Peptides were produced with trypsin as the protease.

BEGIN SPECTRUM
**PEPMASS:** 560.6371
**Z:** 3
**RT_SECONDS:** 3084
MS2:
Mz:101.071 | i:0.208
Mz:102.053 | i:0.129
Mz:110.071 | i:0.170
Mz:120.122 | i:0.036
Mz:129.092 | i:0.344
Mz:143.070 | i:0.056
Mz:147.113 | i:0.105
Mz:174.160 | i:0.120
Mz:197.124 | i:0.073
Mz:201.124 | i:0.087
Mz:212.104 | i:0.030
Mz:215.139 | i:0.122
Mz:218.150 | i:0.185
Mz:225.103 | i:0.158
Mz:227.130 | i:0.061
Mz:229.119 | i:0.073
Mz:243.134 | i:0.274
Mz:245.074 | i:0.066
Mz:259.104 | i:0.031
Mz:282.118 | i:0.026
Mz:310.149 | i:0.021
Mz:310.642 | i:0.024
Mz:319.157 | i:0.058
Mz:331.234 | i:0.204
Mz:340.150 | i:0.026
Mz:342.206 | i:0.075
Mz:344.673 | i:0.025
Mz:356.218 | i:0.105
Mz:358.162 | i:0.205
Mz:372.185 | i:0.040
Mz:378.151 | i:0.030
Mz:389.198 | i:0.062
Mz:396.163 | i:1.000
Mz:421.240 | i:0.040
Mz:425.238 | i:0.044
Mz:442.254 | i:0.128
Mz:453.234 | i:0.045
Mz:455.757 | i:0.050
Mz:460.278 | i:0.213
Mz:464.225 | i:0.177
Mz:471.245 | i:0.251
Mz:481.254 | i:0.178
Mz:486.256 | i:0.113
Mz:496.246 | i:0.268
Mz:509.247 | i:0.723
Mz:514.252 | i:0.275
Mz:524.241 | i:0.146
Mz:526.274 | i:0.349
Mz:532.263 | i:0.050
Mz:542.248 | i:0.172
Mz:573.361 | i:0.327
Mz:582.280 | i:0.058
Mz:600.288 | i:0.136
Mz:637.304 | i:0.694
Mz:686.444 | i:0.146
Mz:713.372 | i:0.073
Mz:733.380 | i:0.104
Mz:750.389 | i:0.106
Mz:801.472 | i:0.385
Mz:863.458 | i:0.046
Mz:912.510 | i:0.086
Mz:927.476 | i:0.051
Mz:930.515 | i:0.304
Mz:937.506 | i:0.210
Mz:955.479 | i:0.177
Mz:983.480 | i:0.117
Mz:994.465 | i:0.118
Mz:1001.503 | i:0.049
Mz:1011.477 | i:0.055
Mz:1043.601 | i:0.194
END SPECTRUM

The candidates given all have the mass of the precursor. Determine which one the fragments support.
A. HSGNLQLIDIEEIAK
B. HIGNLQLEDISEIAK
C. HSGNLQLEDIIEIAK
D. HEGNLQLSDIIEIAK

Candidate C.

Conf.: high
Interpreted peaks:
| m/z | ion |
|---|---|
| 101.071 | imm Q |
| 110.071 | imm H |
| 147.113 | y1 |
| 201.124 | y2-NH3 |
| 215.139 | int. LE-CO |
| 218.150 | y2 |
| 229.119 | int. DI |
| 243.134 | int. LE |
| 259.104 | int. SGN |
| 282.118 | b3 |
| 310.149 | b6-H2O 2+ |
| 310.642 | b6-NH3 2+ |
| 319.157 | b6 2+ |
| 331.234 | y3 |
| 340.150 | int. LED-H2O |
| 356.218 | int. IIE |
| 358.162 | int. LED |
| 372.185 | int. SGNL |
| 378.151 | b4-H2O |
| 396.163 | b4 |
| 460.278 | y4 |
| 471.245 | int. LEDI |
| 481.254 | a5 |
| 509.247 | b5 |
| 573.361 | y5 |
| 637.304 | b6 |
| 686.444 | y6 |
| 750.389 | b7 |
| 801.472 | y7 |
| 912.510 | y8-H2O |
| 930.515 | y8 |
| 994.465 | b9 |
| 1043.601 | y9 |